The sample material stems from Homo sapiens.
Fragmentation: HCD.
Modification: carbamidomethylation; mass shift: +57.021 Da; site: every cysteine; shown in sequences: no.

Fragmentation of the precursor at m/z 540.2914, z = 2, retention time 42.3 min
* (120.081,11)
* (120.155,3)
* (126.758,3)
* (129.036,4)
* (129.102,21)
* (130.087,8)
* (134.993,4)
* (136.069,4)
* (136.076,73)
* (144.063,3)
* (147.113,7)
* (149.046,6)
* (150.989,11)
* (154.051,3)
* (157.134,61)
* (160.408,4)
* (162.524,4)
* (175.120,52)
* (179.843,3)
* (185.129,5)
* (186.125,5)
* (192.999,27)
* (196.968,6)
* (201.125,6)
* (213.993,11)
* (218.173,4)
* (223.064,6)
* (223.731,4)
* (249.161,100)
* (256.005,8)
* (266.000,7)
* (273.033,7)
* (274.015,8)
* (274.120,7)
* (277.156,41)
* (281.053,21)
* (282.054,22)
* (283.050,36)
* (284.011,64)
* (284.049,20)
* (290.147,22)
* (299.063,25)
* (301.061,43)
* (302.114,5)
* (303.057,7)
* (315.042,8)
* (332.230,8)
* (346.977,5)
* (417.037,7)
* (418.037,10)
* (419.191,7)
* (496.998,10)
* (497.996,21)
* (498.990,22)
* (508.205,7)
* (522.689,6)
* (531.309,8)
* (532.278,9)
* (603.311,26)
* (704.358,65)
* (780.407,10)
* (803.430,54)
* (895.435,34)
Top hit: LYVTAIEDR, 99%
PTMs: none
Monoisotopic mass: 1078.5659 Da
Precursor mass error: +2.2 ppm
Taxon: Homo sapiens
Precursor neutral mass: 1078.568 Da
Order taken from the database: L1-Y2
Explained peaks:
136.076: imm. Y
157.134: int. AI-CO
175.120: y1
185.129: int. AI
201.125: int. VT
249.161: a2
277.156: b2
290.147: y2
419.191: y3
532.278: y4
603.311: y5
704.358: y6
803.430: y7